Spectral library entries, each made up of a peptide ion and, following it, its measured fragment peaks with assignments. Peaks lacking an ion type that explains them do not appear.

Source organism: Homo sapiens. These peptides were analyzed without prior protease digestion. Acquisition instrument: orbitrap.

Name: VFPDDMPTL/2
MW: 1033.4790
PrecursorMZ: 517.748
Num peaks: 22
72.079 32 immonium V
74.061 9 immonium T
86.097 80 immonium L/I
104.053 7 immonium M
120.081 100 immonium F
132.102 43 y1
171.113 10 internal PT-CO
181.097 7 internal PT-H2O
199.108 20 internal PT
213.086 6 internal PD
215.139 9 y2-H2O
219.149 100 a2
233.149 19 y2
247.144 25 b2
312.191 24 y3-H2O
328.113 88 internal PDD
330.202 42 y3
459.153 34 internal PDDM
657.255 4 internal PDDMPT
705.290 8 b6
770.336 36 y7-H2O
885.381 4 b8-H2O
Assignment confidence: 0.98

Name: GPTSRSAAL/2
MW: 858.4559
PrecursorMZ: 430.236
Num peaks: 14
70.066 100 immonium P
74.061 15 immonium T
86.097 52 immonium L/I
132.102 52 y1
155.081 23 b2
203.139 20 y2
604.342 31 y6
629.334 11 a7
657.332 17 b7
700.371 12 a8
705.389 58 y7
710.352 6 b8-H2O
728.365 30 b8
802.438 8 y8
Assignment confidence: 0.99

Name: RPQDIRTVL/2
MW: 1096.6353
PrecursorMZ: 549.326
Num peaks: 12
86.097 13 immonium L/I
132.102 2 y1
480.220 2 b4-NH3
488.319 2 y4
497.246 11 b4
540.323 2 prec-H2O²⁺
601.403 14 y5
610.327 2 b5
766.427 2 b6
850.456 2 b7-NH3
941.540 5 y8
1097.641 100 prec
Assignment confidence: 0.99

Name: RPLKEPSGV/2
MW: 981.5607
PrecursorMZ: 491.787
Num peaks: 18
70.065 31 immonium P
72.081 15 immonium V
84.045 6 immonium E-H2O
84.081 21 immonium K-NH3
86.097 9 immonium L/I
102.055 5 immonium E
112.087 3 immonium R-NH3
118.087 3 y1
157.097 3 y2-H2O
303.692 3 b5-H2O²⁺
359.192 12 y4
361.222 5 b6²⁺
495.340 5 b4
596.387 4 a5
624.383 21 b5
808.467 11 b7
865.497 12 b8
982.570 100 prec
Assignment confidence: 0.99